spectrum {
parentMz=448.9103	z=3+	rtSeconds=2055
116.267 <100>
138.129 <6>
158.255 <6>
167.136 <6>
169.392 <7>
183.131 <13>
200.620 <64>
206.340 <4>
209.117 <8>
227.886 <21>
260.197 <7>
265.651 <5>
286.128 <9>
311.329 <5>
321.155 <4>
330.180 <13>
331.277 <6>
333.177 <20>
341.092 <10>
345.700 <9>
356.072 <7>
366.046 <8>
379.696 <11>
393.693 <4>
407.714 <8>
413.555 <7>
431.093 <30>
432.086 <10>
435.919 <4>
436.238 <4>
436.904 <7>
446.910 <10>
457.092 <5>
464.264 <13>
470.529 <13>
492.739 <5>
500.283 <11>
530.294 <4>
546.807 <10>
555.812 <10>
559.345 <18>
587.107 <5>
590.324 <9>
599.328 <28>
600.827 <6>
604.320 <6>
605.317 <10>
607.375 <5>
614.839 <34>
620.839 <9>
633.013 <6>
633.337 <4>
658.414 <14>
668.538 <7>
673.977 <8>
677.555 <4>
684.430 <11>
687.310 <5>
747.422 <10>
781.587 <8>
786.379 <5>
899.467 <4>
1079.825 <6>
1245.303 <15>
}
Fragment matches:
ion	m/z
y3	333.177
y5	559.345
y6	658.414
y10^2	555.812
y11^2	599.328
b6	687.310
b7	786.379
b7^2	393.693
b8	899.467
y10-H2O^2	546.807
y11-H2O^2	590.324
Sequences that fit:
- FSEHSVVLLGEK	0.99
PTMs: none
Elemental formula: C61H97N15O19
Precursor error: +0.4 ppm
Backbone bonds with an ion: 6 of 11
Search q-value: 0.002
Observed mass: 1343.709 Da
Specificity: one end was not made by the enzyme
Order taken from the database: E3-V6, G10-K12

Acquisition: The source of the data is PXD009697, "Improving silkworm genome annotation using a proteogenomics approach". Source organism: Bombyx mori. Proteins extracted, separated by SDS-PAGE, in-gel digested; peptides analysed by shotgun nanoflow LC-MS/MS on an Ettan MDLC system coupled to an LTQ-Orbitrap. Protease used: trypsin. Note that the instrument was LTQ Orbitrap.